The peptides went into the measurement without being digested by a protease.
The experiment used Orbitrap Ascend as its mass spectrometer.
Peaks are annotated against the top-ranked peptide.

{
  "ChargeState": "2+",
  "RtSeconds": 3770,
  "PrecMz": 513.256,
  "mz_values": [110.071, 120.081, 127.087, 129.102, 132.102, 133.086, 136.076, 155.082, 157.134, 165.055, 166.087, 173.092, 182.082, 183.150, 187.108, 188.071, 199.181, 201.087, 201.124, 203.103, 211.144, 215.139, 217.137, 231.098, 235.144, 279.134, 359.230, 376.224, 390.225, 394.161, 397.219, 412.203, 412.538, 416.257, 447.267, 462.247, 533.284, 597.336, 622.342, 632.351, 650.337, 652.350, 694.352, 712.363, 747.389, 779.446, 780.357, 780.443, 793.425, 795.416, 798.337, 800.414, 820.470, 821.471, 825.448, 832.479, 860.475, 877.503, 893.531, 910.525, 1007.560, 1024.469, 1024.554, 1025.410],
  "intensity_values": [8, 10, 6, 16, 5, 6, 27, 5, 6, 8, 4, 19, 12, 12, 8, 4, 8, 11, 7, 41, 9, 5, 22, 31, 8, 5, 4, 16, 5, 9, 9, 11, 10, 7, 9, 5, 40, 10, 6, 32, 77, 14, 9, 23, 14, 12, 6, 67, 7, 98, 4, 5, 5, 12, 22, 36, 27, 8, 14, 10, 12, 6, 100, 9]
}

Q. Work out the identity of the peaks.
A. 795.416 is y6; 203.103 is a2; 533.284 is y4; 632.351 is y5; 231.098 is b2; 136.076 is immonium Y; 394.161 is b3; 462.247 is y3

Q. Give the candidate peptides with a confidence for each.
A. TEYVATRW (very strong, 99%)
Likely co-fragmented peptide: AEIDSIHQL (2+, m/z 513.27): 132.102 is y1; 201.087 is b2; 397.219 is y3; 597.336 is y5; 712.363 is y6; 825.448 is y7